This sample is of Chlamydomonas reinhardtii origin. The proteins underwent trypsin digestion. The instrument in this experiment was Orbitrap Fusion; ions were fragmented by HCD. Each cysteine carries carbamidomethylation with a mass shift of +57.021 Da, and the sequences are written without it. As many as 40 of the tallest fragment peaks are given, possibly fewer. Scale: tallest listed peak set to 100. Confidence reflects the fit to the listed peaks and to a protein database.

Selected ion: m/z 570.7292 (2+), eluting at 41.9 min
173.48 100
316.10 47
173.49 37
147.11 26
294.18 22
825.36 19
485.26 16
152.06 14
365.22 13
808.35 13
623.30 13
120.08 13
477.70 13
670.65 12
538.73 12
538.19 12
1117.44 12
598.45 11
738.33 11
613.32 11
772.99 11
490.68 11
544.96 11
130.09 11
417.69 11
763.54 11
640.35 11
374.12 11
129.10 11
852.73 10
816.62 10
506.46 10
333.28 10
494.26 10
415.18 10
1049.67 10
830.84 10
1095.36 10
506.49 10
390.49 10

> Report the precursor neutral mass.
1139.444 Da, i.e. (m/z − 1.00728) × 2.

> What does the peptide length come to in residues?
10 amino acid residues.

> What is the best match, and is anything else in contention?
(pyro)-QGM(ox)SDEEAFK
Estimated confidence: 99%

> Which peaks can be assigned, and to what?
316.10: b3
147.11: y1
294.18: y2
825.36: y7
365.22: y3
623.30: y5
120.08: F immonium
477.70: y8-H2O++
538.73: prec-CH4SO++
738.33: y6
130.09: y1-NH3
374.12: internal DEE
129.10: y1-H2O
494.26: y4

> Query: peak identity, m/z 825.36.
The ion y7 accounts for m/z 825.36: the last 7 residues (SDEEAFK), charge 1+.

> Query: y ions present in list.
y1, y2, y3, y4, y5, y6 and y7.

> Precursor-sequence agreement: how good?
The m/z should be 570.7293 in theory, so the error is -0.2 ppm.